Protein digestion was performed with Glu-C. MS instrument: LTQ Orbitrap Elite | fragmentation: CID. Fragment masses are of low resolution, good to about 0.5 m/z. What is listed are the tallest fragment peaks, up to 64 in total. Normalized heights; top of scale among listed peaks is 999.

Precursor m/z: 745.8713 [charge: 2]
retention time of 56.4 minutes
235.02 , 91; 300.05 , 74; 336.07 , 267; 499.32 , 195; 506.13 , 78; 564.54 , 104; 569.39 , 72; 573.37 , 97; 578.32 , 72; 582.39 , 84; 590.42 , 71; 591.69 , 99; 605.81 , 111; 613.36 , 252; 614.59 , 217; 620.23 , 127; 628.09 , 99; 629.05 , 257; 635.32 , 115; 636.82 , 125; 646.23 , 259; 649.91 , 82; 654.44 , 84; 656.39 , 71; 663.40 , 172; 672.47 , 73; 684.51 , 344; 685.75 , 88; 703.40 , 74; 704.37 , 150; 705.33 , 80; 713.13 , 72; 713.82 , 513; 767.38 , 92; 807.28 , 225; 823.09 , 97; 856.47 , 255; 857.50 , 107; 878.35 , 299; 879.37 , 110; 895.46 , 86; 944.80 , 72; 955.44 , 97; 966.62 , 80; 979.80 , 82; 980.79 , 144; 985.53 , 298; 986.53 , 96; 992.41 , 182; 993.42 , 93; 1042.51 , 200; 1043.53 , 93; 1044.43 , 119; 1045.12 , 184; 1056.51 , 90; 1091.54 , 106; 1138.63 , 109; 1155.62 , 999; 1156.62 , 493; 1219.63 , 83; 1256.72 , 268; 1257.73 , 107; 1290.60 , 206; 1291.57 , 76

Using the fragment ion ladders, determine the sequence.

Precursor m/z = 745.8713, charge = 2+, neutral mass = 1489.728 Da.

y series (read from the C-terminus; start 19.018, water plus a proton):
y2 235.02: +216.00 = possibly D + T, or E + S (order not shown)
y3 336.07: +101.05 = T
y5 506.13: +170.06 = possibly A + V, or G + L/I (order not shown)
y6 635.32: +129.19 = E
y8 807.28: +171.96 = possibly A + T, or D + G (order not shown)
y9 878.35: +71.07 = A
y10 992.41: +114.06 = N
y11 1091.54: +99.13 = V
y12 1219.63: +128.09 = K/Q
y13 1290.60: +70.97 = A
MH+ - last y ion: 200.14 = possibly A + E, or L/I + S, or T + V (order not shown)

b fragments, read from the N-terminus, starting with one proton (1.007):
b(n) 499.32: +498.31 = unidentified residues
b(n) 613.36: +114.04 = N
b(n) 684.51: +71.15 = A
b(n) 856.47: +171.96 = possibly A + T, or D + G (order not shown)
b(n) 985.53: +129.06 = E
b(n) 1042.51: +56.98 = G
b(n) 1155.62: +113.11 = L/I
b(n) 1256.72: +101.10 = T
Delta (MH+ - H2O - last b): 216.00 = possibly D + T, or E + S (order not shown)

That gives <gap 200.14>A(K/Q)VNA<gap 171.96>EGLT<gap 216.00>; these steps do not settle the rest. Read L as L or I.

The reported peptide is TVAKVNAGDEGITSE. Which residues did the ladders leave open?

TV accounts for the 200.14 gap (calc. 200.116).
GD accounts for the 171.96 gap (calc. 172.048).
SE accounts for the 216.00 gap (calc. 216.075).
The peptide's calculated mass is 1489.726 Da.

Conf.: 99%
Fragment matches: 235.02 = y2, 336.07 = y3, 499.32 = b5, 506.13 = y5, 569.39 = b12-H2O^2+, 578.32 = b12^2+, 613.36 = b6, 635.32 = y6, 656.39 = a7, 672.47 = b14^2+, 684.51 = b7, 807.28 = y8, 856.47 = b9, 857.50 = b9 isotope, 878.35 = y9, 879.37 = y9 isotope, 985.53 = b10, 986.53 = b10 isotope, 992.41 = y10, 993.42 = y10 isotope, 1042.51 = b11, 1043.53 = b11 isotope, 1091.54 = y11, 1138.63 = b12-NH3, 1155.62 = b12, 1156.62 = b12 isotope, 1219.63 = y12, 1256.72 = b13, 1257.73 = b13 isotope, 1290.60 = y13, 1291.57 = y13 isotope